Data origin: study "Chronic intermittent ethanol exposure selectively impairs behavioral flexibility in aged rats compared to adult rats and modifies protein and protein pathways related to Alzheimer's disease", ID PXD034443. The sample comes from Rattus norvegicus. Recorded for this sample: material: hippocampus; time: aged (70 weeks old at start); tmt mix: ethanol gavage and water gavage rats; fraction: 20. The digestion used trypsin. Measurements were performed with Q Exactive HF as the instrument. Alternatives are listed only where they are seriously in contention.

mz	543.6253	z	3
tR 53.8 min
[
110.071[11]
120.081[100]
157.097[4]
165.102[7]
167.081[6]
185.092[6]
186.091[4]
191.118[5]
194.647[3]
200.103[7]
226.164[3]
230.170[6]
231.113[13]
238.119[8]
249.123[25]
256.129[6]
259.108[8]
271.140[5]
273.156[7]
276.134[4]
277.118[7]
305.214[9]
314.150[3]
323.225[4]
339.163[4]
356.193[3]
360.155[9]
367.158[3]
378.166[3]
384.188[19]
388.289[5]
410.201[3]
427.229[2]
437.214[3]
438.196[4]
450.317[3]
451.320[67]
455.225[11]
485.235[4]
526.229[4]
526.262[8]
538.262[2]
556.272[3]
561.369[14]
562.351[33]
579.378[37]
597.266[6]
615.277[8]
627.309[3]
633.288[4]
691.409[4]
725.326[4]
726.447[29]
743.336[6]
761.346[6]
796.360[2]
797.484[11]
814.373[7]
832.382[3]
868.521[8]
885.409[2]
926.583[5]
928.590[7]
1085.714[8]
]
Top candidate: EFTPSAQAAFQK[TMTpro]
Confidence: almost certain
Could also be: nothing close
Mods: a TMTpro tag on K12
Bond coverage: 8 of 11
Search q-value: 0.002
Fragment matches: 451.32 (y1+), 226.16 (y1++), 579.38 (y2+), 726.45 (y3+), 797.48 (y4+), 868.52 (y5+), 277.12 (b2+), 378.17 (b3+), 633.29 (b6+), 761.35 (b7+), 832.38 (b8+), 561.37 (y2-H2O+), 562.35 (y2-NH3+), 259.11 (b2-H2O+), 360.16 (b3-H2O+), 615.28 (b6-H2O+), 743.34 (b7-H2O+), 814.37 (b8-H2O+), 885.41 (b9-H2O+), 249.12 (a2+), 157.10 (internal PS-CO), 167.08 (internal PS-H2O), 185.09 (internal PS), 200.10 (internal AQ), 238.12 (internal PSA-H2O), 256.13 (internal PSA), 271.14 (internal AQA), 276.13 (internal FQ), 384.19 (internal PSAQ), 455.23 (internal PSAQA), 526.26 (internal PSAQAA), 120.08 (immonium F), 305.21 (whole tag)